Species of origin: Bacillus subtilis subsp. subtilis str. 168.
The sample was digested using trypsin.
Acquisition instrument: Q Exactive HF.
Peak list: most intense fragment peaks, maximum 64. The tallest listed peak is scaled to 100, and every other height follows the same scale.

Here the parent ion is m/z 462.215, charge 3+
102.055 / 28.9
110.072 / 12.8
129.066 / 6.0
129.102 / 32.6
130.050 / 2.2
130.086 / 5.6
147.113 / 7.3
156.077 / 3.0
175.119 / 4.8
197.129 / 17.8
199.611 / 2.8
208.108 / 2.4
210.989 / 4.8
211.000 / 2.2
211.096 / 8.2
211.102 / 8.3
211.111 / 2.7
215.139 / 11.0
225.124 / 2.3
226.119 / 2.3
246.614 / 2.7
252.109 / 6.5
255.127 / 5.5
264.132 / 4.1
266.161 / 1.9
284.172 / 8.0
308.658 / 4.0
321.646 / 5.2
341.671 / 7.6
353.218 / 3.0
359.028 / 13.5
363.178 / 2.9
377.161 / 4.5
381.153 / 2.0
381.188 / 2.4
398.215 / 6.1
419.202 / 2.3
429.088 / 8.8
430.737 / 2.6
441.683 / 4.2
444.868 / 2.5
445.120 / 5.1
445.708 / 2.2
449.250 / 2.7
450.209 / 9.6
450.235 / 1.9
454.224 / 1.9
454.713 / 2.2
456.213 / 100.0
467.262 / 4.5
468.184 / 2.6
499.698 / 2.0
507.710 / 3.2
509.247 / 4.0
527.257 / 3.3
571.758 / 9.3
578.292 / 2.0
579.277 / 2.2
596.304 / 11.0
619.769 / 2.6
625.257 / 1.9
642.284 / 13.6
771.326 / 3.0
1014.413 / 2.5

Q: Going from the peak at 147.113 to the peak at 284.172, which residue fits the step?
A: The observed gap, 137.059, agrees with the residue mass of histidine (H), 137.059.

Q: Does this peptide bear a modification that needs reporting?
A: Modifications to report: none.

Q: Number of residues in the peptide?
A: It has 11 residues.

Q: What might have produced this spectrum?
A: EIKNEEDENHK, probability 99%

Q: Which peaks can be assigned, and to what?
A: y1+ = 147.113 | y2+ = 284.172 | y3+ = 398.215 | y3++ = 199.611 | y4+ = 527.257 | y4++ = 264.132 | y5+ = 642.284 | y5++ = 321.646 | y6+ = 771.326 | y8+ = 1014.413 | y8++ = 507.710 | y9++ = 571.758 | y10+++ = 419.202 | b10++ = 619.769 | y1-H2O+ = 129.102 | y1-NH3+ = 130.086 | y2-H2O+ = 266.161 | y3-NH3+ = 381.188 | y4-H2O+ = 509.247 | y4-H2O++ = 255.127 | y5-NH3+ = 625.257 | y6-H2O++ = 377.161 | y7-H2O++ = 441.683 | b2-H2O+ = 225.124 | b3-H2O+ = 353.218 | b4-H2O+ = 467.262 | b5-H2O+ = 596.304 | b6-H2O++ = 363.178 | a1+ = 102.055 | a2+ = 215.139 | prec-H2O+++ = 456.213 | int(NH) = 252.109 | int(ENH) = 381.153 | immonium H = 110.072